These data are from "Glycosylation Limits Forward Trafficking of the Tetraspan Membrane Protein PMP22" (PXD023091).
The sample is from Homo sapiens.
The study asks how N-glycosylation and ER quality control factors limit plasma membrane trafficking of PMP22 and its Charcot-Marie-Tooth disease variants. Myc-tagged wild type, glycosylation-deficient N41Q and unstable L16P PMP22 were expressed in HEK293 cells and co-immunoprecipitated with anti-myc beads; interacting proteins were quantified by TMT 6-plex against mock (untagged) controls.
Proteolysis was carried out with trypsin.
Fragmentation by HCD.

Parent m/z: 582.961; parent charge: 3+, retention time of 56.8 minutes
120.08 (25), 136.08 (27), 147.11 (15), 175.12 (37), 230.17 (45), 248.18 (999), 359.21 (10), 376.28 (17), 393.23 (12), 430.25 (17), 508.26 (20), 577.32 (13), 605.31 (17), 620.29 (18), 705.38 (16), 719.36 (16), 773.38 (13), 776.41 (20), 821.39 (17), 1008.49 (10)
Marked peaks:
y1 +R	175.12
b1 +(tmt)-E	359.21
b3 +TC(cam)	620.29
b4 +V	719.36
immonium Y	136.08
intact tag	230.17
Candidate: (tmt)-ETC(cam)VVVYTGYGNR
Probability correct: 90%
Molecular formula: C73[13C]4H120N19[15N]O24S
Explained intensity: 11%
Bond coverage: 4 of 12
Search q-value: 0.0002
Protein's organism: Homo sapiens
Measured neutral mass: 1745.861 Da
Order not shown by the fragments: T2-C3, V5-N12